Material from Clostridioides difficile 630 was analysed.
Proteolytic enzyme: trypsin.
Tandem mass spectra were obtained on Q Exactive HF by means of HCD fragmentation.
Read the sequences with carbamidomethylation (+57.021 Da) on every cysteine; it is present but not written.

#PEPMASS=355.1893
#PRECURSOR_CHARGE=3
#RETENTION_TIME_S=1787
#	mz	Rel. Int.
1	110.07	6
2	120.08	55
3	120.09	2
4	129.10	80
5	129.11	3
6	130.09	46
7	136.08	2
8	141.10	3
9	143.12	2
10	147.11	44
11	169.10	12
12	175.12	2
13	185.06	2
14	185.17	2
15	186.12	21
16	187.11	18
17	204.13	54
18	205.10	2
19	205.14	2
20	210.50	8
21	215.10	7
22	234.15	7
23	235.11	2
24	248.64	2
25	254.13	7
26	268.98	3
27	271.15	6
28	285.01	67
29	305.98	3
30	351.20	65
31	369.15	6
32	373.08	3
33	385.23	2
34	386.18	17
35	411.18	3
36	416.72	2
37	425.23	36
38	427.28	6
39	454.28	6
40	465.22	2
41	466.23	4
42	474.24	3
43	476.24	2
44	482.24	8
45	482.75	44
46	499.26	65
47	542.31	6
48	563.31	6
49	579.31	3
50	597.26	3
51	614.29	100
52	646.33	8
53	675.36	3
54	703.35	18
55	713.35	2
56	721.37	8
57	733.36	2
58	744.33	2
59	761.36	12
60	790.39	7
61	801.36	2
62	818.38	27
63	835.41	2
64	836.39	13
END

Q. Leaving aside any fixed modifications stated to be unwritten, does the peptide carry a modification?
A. None to report.

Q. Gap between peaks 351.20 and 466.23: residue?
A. The residue mass of aspartate (D) is 115.03, which matches the gap of 115.03.

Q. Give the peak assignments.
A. y1 (147.11) | y2 (204.13) | y3 (351.20) | y4 (466.23) | y5 (579.31) | y7++ (425.23) | y8++ (482.75) | b2 (215.10) | y1-H2O (129.10) | y1-NH3 (130.09) | y2-H2O (186.12) | y7-NH3++ (416.72) | a2 (187.11) | DNR internal (386.18) | DNRI internal (499.26) | Imm-F (120.08) | Imm-R (129.11)

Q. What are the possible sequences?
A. VDNRIDFGK (confidence 0.99)

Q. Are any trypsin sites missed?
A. The enzyme failed to cut after R4, giving a count of 1.

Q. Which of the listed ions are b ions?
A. b2.

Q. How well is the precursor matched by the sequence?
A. Using the theoretical m/z of 355.1892, one obtains an error of +0.2 ppm.

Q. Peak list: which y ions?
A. y1, y2, y3, y4, y5, y7 and y8.